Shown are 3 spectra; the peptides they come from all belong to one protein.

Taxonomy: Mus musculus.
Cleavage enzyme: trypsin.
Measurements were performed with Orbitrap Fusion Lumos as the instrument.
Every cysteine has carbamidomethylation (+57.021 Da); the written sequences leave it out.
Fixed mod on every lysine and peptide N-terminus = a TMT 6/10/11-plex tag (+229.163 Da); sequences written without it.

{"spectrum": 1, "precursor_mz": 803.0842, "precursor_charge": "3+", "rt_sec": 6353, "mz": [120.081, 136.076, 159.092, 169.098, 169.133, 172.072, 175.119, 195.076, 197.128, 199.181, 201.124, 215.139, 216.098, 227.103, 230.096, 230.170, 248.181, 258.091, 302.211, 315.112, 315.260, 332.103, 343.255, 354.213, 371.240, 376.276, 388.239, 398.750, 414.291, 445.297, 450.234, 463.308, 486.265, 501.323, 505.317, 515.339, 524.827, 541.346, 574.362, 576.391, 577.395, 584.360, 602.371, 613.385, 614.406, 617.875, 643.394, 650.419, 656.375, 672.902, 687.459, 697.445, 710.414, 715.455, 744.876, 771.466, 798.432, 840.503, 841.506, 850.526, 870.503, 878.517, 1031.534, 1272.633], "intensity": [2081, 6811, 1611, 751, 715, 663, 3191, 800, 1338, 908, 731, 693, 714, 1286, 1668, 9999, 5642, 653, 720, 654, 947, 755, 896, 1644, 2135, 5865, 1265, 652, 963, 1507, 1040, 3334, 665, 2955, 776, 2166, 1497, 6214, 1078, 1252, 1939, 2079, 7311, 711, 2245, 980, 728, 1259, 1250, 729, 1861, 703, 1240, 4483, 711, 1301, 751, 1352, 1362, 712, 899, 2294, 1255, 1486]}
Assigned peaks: 230.17 -> intact tag | 602.37 -> b(4) | 136.08 -> imm. Y | 541.35 -> y(5) | 715.46 -> b(5) | 175.12 -> y(1) | 501.32 -> b(3) | 878.52 -> b(6) | 371.24 -> y(3) | 584.36 -> b(4)-H2O | 687.46 -> a(5) | 354.21 -> y(3)-NH3 | 1272.63 -> y(12) | 388.24 -> b(2) | 656.38 -> y(6) | 870.50 -> y(8) | 332.10 -> internal-CGN | 850.53 -> a(6) | 697.45 -> b(5)-H2O | 315.11 -> internal-PCG
Sequence: GTLTLYPCGNACTIDGLPVR [very strong, 99%]

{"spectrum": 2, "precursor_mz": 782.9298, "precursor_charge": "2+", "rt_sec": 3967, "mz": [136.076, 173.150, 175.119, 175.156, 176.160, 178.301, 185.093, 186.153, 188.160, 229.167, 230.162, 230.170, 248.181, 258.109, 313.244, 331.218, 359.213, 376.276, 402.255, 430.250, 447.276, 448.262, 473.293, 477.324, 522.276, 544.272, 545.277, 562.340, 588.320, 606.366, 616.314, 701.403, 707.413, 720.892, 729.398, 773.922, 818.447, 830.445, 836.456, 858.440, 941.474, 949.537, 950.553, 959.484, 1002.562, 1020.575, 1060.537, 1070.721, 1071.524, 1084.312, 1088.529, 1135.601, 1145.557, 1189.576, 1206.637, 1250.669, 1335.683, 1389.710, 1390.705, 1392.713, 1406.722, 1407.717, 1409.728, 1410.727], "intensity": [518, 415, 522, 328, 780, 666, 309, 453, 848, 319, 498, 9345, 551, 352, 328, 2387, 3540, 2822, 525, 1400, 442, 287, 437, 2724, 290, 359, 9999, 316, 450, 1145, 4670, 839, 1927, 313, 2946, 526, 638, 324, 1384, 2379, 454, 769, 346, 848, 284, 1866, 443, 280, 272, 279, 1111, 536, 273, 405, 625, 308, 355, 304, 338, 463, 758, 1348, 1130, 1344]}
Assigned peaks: 545.28 -> b(3) | 230.17 -> intact tag | 616.31 -> b(4) | 359.21 -> b(1) | 729.40 -> b(5) | 376.28 -> y(1) | 477.32 -> y(2) | 331.22 -> a(1) | 858.44 -> b(6) | 707.41 -> y(4) | 1020.58 -> y(7) | 430.25 -> b(2) | 836.46 -> y(5) | 606.37 -> y(3) | 1088.53 -> b(8) | 959.48 -> b(7) | 701.40 -> a(5) | 949.54 -> y(6) | 818.45 -> y(5)-H2O | 1206.64 -> y(9) | 1135.60 -> y(8) | 773.92 -> p-H2O²⁺ | 402.26 -> a(2) | 941.47 -> b(7)-H2O | 588.32 -> a(4) | 1060.54 -> a(8) | 1189.58 -> b(9) | 258.11 -> internal-ADA | 830.45 -> a(6) | 1002.56 -> y(7)-H2O
Sequence: EADALETETK [very strong, 99%]

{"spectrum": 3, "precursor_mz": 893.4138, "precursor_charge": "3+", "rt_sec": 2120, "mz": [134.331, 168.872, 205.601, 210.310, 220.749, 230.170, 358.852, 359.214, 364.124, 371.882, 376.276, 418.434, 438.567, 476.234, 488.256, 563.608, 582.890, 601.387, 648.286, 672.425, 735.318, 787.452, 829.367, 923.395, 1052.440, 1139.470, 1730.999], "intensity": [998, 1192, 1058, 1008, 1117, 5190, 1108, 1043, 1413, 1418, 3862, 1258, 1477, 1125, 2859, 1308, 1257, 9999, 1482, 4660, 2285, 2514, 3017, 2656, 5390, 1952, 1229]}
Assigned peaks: 601.39 -> y(4) | 1052.44 -> b(7) | 230.17 -> intact tag | 672.43 -> y(5) | 376.28 -> y(1) | 488.26 -> b(2) | 923.40 -> b(6) | 787.45 -> y(6) | 735.32 -> b(4) | 1139.47 -> b(8) | 648.29 -> b(3) | 359.21 -> b(1)
Sequence: EECSSTESTQQEHEDAPGAK [very strong, 99%]

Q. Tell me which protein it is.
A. Pleckstrin homology-like domain family B member 1 (Phldb1, Q6PDH0).

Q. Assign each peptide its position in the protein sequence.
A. GTLTLYPCGNACTIDGLPVR (92-111), EECSSTESTQQEHEDAPGAK (694-713), EADALETETK (799-808).

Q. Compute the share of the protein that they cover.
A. 50/1371 residues (4%).